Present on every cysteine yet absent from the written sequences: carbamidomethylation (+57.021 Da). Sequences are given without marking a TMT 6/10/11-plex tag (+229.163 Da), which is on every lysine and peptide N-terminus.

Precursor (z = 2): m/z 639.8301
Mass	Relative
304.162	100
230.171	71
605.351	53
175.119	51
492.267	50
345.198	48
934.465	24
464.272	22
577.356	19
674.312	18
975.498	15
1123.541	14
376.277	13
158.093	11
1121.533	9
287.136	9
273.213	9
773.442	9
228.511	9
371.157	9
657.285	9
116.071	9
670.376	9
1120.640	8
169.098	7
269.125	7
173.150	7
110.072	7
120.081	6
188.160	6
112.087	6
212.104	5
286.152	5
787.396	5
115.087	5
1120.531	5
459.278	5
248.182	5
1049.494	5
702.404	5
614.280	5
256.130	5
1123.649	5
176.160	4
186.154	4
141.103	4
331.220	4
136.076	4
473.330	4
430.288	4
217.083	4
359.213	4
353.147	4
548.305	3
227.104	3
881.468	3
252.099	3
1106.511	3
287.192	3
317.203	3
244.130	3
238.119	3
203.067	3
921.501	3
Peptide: DFLPASDER, 99%
Formula: C53[13C]4H88N13[15N]O19; Precursor mass error: +0.1 ppm; Intensity explained: 73%; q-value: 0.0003; Protein match: Heterogeneous nuclear rnp K-like protein 2 (HEK2, P38199); Residues: 195-203; Taxon: Saccharomyces cerevisiae; Stretches of unproven order: S6-D7
Ion assignments: 112.087: imm R-NH3 | 120.081: imm F | 141.103: internal PA-CO | 158.093: y1-NH3+ | 169.098: internal PA | 175.119: y1+ | 203.067: internal SD | 230.171: tag ion | 238.119: internal PAS-H2O | 256.130: internal PAS | 286.152: y2-H2O+ | 287.136: y2-NH3+ | 304.162: y2+ | 317.203: a1+ | 345.198: b1+ | 371.157: internal PASD | 464.272: a2+ | 492.267: b2+ | 577.356: a3+ | 605.351: b3+ | 657.285: y6-NH3+ | 674.312: y6+ | 702.404: b4+ | 773.442: b5+ | 787.396: y7+ | 934.465: y8+ | 975.498: b7+

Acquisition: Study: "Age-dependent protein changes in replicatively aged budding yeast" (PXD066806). Sampled organism(s): Saccharomyces cerevisiae. Recorded for this sample: strain: BY4743 (diploid); material: isolated nuclei. Protease used: trypsin. Acquisition was done on Q Exactive.